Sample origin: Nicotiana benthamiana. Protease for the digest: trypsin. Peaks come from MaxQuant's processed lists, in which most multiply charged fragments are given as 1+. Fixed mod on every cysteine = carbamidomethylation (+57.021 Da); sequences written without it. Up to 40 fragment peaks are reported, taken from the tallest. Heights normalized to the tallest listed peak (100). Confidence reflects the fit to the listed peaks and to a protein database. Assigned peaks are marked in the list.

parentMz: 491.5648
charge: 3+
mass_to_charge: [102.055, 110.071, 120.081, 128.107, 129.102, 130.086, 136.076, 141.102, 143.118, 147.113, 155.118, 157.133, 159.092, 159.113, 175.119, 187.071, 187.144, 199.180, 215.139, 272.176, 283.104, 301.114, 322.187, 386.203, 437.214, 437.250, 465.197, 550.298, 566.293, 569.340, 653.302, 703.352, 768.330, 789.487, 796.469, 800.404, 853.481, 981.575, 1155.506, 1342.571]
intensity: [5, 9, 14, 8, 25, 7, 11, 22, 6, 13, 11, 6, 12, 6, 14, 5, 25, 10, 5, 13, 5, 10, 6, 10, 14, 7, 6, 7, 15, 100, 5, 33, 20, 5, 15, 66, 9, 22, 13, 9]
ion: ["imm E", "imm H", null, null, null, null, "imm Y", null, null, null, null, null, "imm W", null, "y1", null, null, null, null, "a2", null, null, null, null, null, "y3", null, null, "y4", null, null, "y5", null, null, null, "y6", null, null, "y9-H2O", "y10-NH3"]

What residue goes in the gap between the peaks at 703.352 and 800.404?
The peaks are 97.052 apart, matching proline (P) with residue mass 97.053.

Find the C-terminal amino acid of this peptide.
R (arginine).

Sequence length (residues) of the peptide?
Length: 11 residues.

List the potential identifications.
LWEEDPHEYVR, probability 99%